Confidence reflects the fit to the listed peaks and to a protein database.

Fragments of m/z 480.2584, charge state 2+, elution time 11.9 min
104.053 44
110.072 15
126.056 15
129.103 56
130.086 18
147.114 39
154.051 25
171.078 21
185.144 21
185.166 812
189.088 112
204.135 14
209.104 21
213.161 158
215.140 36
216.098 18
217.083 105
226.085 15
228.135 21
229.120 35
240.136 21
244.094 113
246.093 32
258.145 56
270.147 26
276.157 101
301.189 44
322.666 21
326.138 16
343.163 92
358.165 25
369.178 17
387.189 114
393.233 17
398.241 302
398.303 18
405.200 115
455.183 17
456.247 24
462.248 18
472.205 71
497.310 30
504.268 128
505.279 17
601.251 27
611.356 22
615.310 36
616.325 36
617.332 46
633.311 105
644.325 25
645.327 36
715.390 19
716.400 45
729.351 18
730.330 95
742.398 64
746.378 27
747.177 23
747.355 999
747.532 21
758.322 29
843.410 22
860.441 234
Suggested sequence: VINEVEEK
Certainty: 99%
Formula: C41H70N10O16 | Mass error: +5.3 ppm | Share of listed intensity explained: 70% | Backbone bonds with an ion: 7 of 7 | Source protein: Fur family transcriptional regulator, ferric uptake regulator (SAMN02745219_00622, A0A1M6CBN9) | Protein positions: 4-11 | Observed mass: 958.502 Da
Peaks accounted for:
104.053 44 unknown
110.072 15 unknown
126.056 15 unknown
129.103 56 y(1)-H2O
130.086 18 y(1)-NH3
147.114 39 y(1)
154.051 25 unknown
171.078 21 unknown
185.144 21 unknown
185.166 812 a(2)
189.088 112 unknown
204.135 14 unknown
209.104 21 unknown
213.161 158 b(2)
215.140 36 unknown
216.098 18 internal NE-CO
217.083 105 unknown
226.085 15 internal NE-H2O
228.135 21 internal IN
229.120 35 internal EV
240.136 21 unknown
244.094 113 internal NE
246.093 32 unknown
258.145 56 y(2)-H2O
270.147 26 unknown
276.157 101 y(2)
301.189 44 unknown
322.666 21 unknown
326.138 16 unknown
343.163 92 internal NEV
358.165 25 internal EVE
369.178 17 unknown
387.189 114 y(3)-H2O
393.233 17 unknown
398.241 302 unknown
398.303 18 unknown
405.200 115 y(3)
455.183 17 unknown
456.247 24 b(4)
462.248 18 unknown
472.205 71 internal NEVE
497.310 30 unknown
504.268 128 y(4)
505.279 17 unknown
601.251 27 unknown
611.356 22 unknown
615.310 36 unknown
616.325 36 unknown
617.332 46 unknown
633.311 105 y(5)
644.325 25 unknown
645.327 36 unknown
715.390 19 unknown
716.400 45 unknown
729.351 18 y(6)-H2O
730.330 95 y(6)-NH3
742.398 64 unknown
746.378 27 unknown
747.177 23 unknown
747.355 999 y(6)
747.532 21 unknown
758.322 29 unknown
843.410 22 y(7)-NH3
860.441 234 y(7)
Probably mixed in: SEMNVPPGK [z=2] - y(2) 204.135, b(2) 217.083, y(3) 301.189, y(4) 398.241, y(5) 497.310, y(6) 611.356, y(7) 742.398

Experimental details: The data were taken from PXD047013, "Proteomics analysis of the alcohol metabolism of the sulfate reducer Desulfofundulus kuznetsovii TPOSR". Sampled organism(s): Desulfofundulus sp. TPOSR. Sample conditions: strain: TPOSR (DSM 110707); genome: GCF_011393055.1; material: cells; treatment: lactate (20 mM) as electron donor; time: mid-exponential phase. The digestion used trypsin. Instrument: Orbitrap Exploris 480, HCD.